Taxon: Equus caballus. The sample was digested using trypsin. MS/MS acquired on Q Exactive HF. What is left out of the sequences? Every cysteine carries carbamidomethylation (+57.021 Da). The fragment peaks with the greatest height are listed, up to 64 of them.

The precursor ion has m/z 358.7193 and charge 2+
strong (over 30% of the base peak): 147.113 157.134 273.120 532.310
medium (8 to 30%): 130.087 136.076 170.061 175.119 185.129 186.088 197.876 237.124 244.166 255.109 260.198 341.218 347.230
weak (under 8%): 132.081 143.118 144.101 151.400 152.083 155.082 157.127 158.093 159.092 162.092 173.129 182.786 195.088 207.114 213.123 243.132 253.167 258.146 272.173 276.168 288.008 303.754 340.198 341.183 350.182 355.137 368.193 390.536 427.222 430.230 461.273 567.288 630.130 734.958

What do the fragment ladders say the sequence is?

The precursor at m/z 358.7193 with charge 2+ has a neutral mass of 715.424 Da.

With water plus a proton (19.018) as the starting point, the y ladder from the C-terminus reads:
y1 147.113: +128.095 = K
y2 260.198: +113.085 = L/I
y3 347.230: +87.032 = S
y4 461.273: +114.043 = N
y5 532.310: +71.037 = A
From the last y ion to the whole peptide (MH+): 184.12 = tentatively A + L/I, order unknown

Putting the steps together: [184.12]ANSLK. This is not a full sequence. Any L could be I.

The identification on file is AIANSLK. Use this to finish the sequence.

Gap 184.12 -> AI (184.121)
Calculated mass 715.423 Da; observed 715.424 Da.

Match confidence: 99%
Fragment ions: y1-NH3 (130.087), y1 (147.113), a2 (157.134), int. AN-CO (158.093), b2 (185.129), int. AN (186.088), int. ANS-H2O (255.109), y5-NH3++ (258.146), y2 (260.198), int. ANS (273.120), y3 (347.230), y4 (461.273), y5 (532.310)